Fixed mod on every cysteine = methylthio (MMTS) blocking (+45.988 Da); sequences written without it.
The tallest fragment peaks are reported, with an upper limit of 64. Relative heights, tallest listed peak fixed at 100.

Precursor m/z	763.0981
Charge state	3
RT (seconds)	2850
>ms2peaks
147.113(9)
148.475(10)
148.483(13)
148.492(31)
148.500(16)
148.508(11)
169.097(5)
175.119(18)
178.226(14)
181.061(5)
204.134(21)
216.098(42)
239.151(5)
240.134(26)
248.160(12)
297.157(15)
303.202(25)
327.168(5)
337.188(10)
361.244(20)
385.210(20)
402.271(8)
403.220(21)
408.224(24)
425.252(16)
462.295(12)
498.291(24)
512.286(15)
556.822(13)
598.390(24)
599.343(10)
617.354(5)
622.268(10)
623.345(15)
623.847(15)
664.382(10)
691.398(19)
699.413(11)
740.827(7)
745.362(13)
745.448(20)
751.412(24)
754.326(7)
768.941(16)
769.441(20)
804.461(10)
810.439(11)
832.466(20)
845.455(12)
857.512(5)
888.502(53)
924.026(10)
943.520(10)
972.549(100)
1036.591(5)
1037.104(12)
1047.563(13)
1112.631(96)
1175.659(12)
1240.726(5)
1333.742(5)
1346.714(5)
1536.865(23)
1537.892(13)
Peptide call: SQKPAPAAPAQKPGTSTAPVVVGK
Assignment confidence: 0.99
Monoisotopic mass: 2286.2696 Da
Precursor error: +1.3 ppm
Matched intensity: 62%
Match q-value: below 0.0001
Protein match: Kinesin-like protein (Kifc1, A0A068BFR6)
Position in protein: 107-130
Precursor neutral mass: 2286.272 Da
Stretches of unproven order: S1-Q2, P6-A7, P9-Q11, P13-T15, S16-A18, P19-V20
Interpreted peaks:
* 147.113 = y1
* 169.097 = int PA
* 204.134 = y2
* 216.098 = b2
* 240.134 = int APA
* 297.157 = int PAQ
* 303.202 = y3
* 327.168 = b3-NH3
* 337.188 = int PAPA
* 402.271 = y4
* 408.224 = int PAPAA
* 425.252 = int QKPA
* 512.286 = b5
* 556.822 = y12(2+)
* 598.390 = y6
* 691.398 = y22(3+)
* 751.412 = b8
* 768.941 = y16(2+)
* 769.441 = y16(2+) 13C
* 804.461 = y17(2+)
* 845.455 = b18(2+)
* 857.512 = y9
* 888.502 = y19(2+)
* 924.026 = y20(2+)
* 943.520 = b20(2+)
* 972.549 = y21(2+)
* 1036.591 = y22(2+)
* 1047.563 = b11
* 1112.631 = y12
* 1175.659 = b12
* 1240.726 = y13
* 1536.865 = y16

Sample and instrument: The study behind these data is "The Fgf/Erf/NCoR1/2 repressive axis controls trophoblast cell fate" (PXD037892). Organism of origin: Mus musculus. The study asks how Fgf/Erk signalling inhibition in mouse trophoblast stem cells turns the repressor Erf into a partner of the NCoR1/2 co-repressor complex to drive differentiation. Flag-tagged Erf or Tbl1x was pulled down from nuclear extracts of PD0325901-treated cells and interactors were identified by mass spectrometry. These two runs are Tbl1x-3xFlag pull-downs after PD treatment. Experimental condition: strain: TSGFP trophoblast stem cell line; material: trophoblast stem cells; genotype: Tbl1x-3xFlag overexpression; treatment: PD0325901; dose: 3 µM; extract: anti-FLAG co-immunoprecipitation of nuclear extract, on-bead digest; method: Orbitrap Fusion Lumos. Cleaved with trypsin. Frag. method: HCD.